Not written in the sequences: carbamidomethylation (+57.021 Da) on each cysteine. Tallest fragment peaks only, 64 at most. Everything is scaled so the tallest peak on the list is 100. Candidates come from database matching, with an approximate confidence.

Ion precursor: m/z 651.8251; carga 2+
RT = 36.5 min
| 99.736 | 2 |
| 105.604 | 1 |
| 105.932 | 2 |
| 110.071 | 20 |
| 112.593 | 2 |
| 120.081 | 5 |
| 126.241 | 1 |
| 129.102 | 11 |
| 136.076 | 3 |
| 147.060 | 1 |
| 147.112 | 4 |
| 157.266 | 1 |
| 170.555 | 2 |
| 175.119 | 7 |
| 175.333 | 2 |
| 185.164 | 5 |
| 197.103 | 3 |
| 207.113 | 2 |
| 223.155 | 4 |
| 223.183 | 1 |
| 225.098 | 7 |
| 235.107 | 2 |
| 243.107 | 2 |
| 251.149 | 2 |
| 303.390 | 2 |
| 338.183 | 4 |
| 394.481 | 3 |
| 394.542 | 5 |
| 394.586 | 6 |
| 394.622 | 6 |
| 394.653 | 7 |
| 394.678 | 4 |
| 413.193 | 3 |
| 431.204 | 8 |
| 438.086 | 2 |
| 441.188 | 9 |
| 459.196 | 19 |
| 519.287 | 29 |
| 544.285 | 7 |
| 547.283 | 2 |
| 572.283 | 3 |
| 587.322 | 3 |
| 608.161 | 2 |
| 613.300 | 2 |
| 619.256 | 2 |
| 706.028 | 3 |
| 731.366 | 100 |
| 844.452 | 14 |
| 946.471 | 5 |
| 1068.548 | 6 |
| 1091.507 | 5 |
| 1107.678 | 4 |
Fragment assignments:
* 110.07 = imm. H
* 120.08 = imm. F
* 175.12 = y1
* 197.10 = internal SH-CO
* 207.11 = a2
* 223.16 = internal HI-CO
* 225.10 = internal SH
* 235.11 = b2
* 251.15 = internal HI
* 338.18 = internal SHI
* 431.20 = a4
* 441.19 = b4-H2O
* 459.20 = b4
* 519.29 = y5
* 544.29 = a5
* 572.28 = b5
* 731.37 = y7
* 844.45 = y8
* 1068.55 = y10
Candidates, best first:
1) SFSHIPDSSIGR	0.90
Precursor error: -0.6 ppm; Explained intensity: 71%; Bonds covered: 5 of 11; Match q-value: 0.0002; Protein match: Disulfide oxidoreductase, putative (A0A3Q0KMX7); Position in protein: 725-736; Protein's organism: Schistosoma mansoni

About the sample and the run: Sample from Schistosoma mansoni. The sample: material: esophageal fragment of adult worm; time: adult, 45 days after mouse infection. The proteins underwent trypsin digestion. What were the spectra measured on? Q Exactive HF.